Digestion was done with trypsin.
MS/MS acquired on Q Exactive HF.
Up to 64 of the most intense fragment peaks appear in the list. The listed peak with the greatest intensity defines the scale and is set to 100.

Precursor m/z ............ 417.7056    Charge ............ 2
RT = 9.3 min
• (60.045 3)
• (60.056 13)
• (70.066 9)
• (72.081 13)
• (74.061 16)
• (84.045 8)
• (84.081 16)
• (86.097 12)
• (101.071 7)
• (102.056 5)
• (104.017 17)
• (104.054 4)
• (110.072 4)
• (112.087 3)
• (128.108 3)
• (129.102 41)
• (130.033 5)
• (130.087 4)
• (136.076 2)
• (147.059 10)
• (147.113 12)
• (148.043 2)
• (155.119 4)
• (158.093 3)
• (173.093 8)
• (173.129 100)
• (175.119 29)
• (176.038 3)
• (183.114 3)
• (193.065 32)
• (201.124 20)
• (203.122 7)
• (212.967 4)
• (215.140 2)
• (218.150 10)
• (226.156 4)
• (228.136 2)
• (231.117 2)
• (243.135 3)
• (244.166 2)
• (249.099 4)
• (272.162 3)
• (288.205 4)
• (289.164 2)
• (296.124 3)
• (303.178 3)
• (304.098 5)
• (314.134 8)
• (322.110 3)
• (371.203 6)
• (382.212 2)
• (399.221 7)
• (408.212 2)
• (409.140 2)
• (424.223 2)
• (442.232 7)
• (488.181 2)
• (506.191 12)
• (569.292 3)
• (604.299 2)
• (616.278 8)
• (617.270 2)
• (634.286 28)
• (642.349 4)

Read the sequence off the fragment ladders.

Precursor m/z 417.7056, charge 2+, neutral mass 833.397 Da.

y ions read from the C-terminal end; the starting point is water plus a proton (19.018):
y1 193.065: +174.047 = C(+71.04)
y2 322.110: +129.045 = E
y3 409.140: +87.030 = S
y4 506.191: +97.051 = P
y5 634.286: +128.095 = K
Interval from the last y ion to the full peptide (MH+): 200.12 = perhaps L/I + S, or T + V (order unknown)

With a proton (1.007) as the starting point, the b ladder from the N-terminus reads:
b2 201.124: +200.117 = perhaps L/I + S, or T + V (order unknown)
b? 642.349: +441.225 = a gap, left open
Final b -> MH+ less water: 174.04 = C(+71.04)

So far the sequence reads <200.117>KPSEC(+71.04), with masses in place of the unread parts.

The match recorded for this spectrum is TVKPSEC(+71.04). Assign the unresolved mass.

- TV: calculated 200.116, observed 200.117
Its calculated mass is 833.395 Da, and the precursor gives 833.397.

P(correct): 98%
Interpreted peaks: 60.045 (immonium S); 70.066 (immonium P); 72.081 (immonium V); 74.061 (a1); 84.045 (immonium E-H2O); 84.081 (immonium K-NH3); 102.056 (immonium E); 173.129 (a2); 183.114 (b2-H2O); 193.065 (y1); 201.124 (b2); 226.156 (internal KP); 296.124 (internal PSE-H2O); 304.098 (y2-H2O); 314.134 (internal PSE); 322.110 (y2); 409.140 (y3); 442.232 (internal KPSE); 488.181 (y4-H2O); 506.191 (y4); 616.278 (y5-H2O); 617.270 (y5-NH3); 634.286 (y5); 642.349 (b6)